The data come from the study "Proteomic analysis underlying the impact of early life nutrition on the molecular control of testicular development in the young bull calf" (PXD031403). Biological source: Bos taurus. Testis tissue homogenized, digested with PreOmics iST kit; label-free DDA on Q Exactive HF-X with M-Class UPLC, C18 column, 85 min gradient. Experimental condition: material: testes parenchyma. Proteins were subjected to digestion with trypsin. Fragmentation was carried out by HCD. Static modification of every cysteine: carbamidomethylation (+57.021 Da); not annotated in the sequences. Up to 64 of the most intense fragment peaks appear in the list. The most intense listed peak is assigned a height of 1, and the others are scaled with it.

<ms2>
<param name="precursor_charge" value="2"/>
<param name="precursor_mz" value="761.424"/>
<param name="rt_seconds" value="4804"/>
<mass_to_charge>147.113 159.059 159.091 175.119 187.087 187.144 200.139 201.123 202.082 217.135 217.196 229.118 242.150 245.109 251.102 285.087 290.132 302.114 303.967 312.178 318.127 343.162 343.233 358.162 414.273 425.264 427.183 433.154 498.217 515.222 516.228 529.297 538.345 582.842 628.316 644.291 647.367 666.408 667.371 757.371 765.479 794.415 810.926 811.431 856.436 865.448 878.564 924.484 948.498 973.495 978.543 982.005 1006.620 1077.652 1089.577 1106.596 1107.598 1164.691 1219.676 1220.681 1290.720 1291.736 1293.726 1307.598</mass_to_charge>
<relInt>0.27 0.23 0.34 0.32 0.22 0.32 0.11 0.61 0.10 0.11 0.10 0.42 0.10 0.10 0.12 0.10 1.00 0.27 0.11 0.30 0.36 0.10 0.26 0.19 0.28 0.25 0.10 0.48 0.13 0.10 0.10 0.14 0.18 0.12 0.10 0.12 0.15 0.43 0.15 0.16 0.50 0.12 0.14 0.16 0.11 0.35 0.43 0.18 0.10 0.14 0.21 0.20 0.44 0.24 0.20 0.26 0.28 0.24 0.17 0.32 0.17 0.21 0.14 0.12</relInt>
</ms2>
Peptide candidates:
* DLESAQLVQILHR (near certain)
Calculated mass: 1520.8311 Da | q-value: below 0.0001 | Neutral mass: 1520.833 Da | Order not fixed by the main ion series: D1-L2
Fragment matches: y1 (175.12), a2 (201.12), b2 (229.12), y2 (312.18), b3 (358.16), y3 (425.26), b4-H2O (427.18), b5-H2O (498.22), b5 (516.23), y4 (538.35), y10++ (582.84), b6 (644.29), y11++ (647.37), y5 (666.41), b7 (757.37), y6 (765.48), b8 (856.44), y7 (878.56), y8 (1006.62), y9 (1077.65), y10 (1164.69), y11 (1293.73)
Likely co-fragmented peptide: MWDLNSNQAIQIAQHDAPVK, charge 3, m/z 760.38; its peaks: y1 (147.11), b2 (318.13), y3 (343.23), y4 (414.27), b3 (433.15), y5 (529.30), y7 (794.42), y8 (865.45), y10 (1106.60), y11 (1219.68), y12 (1290.72)